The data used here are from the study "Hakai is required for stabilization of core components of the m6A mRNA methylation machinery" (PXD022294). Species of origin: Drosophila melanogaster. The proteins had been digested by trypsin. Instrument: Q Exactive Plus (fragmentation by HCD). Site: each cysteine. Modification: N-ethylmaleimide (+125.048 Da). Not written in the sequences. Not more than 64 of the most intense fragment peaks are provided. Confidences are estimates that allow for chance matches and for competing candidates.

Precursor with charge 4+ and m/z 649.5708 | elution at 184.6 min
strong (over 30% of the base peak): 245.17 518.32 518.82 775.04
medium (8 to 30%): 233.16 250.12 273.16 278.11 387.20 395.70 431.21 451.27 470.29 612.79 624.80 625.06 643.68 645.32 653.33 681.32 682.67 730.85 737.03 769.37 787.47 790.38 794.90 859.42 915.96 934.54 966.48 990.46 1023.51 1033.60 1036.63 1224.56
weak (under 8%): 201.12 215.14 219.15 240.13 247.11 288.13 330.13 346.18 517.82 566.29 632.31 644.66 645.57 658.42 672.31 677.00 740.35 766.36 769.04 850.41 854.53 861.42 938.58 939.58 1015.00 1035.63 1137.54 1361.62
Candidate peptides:
  [Delta:H(2)C(2)]-VFNYNTLEKVHSFEAHSDYLR: 70%
Precursor neutral mass: 2594.254 Da
Assignments:
- 451.27: y3
- 566.29: y4
- 653.33: y5
- 790.38: y6
- 395.70: y6^2
- 861.42: y7
- 431.21: y7^2
- 990.46: y8
- 1137.54: y9
- 1224.56: y10
- 612.79: y10^2
- 1361.62: y11
- 681.32: y11^2
- 730.85: y12^2
- 794.90: y13^2
- 859.42: y14^2
- 915.96: y15^2
- 966.48: y16^2
- 644.66: y16^3
- 1023.51: y17^2
- 682.67: y17^3
- 737.03: y18^3
- 775.04: y19^3
- 273.16: b2
- 387.20: b3
- 672.31: y11-H2O^2
- 850.41: y14-H2O^2
- 245.17: a2
- 645.32: prec-NH3^4
- 215.14: internal-TL
- 250.12: internal-NY-CO
- 278.11: internal-NY
- 470.29: internal-LEKV
- 645.57: prec-NH3^4 iso1